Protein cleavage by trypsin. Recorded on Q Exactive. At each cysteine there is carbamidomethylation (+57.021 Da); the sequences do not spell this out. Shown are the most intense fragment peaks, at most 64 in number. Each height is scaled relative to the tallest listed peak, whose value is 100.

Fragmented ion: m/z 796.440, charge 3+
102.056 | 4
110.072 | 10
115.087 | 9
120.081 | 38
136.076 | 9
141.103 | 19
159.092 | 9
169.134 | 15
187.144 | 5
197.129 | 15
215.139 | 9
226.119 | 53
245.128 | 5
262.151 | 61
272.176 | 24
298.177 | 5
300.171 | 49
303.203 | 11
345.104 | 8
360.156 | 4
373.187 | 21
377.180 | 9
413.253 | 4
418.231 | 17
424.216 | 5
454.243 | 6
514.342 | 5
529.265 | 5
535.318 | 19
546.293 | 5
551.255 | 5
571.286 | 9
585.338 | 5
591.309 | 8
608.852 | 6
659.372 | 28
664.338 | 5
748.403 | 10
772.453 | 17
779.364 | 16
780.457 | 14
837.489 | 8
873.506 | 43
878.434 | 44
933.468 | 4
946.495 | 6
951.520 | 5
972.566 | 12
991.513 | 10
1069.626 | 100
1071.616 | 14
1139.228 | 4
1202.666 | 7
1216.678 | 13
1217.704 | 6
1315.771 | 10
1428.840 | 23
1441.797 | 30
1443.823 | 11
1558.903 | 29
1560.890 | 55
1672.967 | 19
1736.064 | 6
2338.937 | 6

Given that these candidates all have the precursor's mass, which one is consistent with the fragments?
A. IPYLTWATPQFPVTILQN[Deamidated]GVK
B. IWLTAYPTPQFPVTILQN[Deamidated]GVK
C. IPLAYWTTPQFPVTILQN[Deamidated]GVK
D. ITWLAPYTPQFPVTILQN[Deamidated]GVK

Answer: B, IWLTAYPTPQFPVTILQN[Deamidated]GVK.

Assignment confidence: 99%
Fragment matches: 120.081 [imm(F)] | 136.076 [imm(Y)] | 159.092 [imm(W)] | 169.134 [int(PV-CO)] | 187.144 [int(LT-CO)] | 197.129 [int(PV)] | 215.139 [int(LT)] | 226.119 [int(PQ)] | 245.128 [int(FP)] | 272.176 [a2] | 298.177 [int(PVT)] | 300.171 [b2] | 303.203 [y3] | 373.187 [int(PQF)] | 413.253 [b3] | 418.231 [y4] | 424.216 [int(PTPQ)] | 529.265 [y5-NH3] | 535.318 [y10 2+] | 546.293 [y5] | 571.286 [int(PTPQF)] | 585.338 [b5] | 608.852 [y11 2+] | 659.372 [y6] | 748.403 [b6] | 772.453 [y7] | 873.506 [y8] | 946.495 [b8] | 972.566 [y9] | 1069.626 [y10] | 1216.678 [y11] | 1441.797 [y13]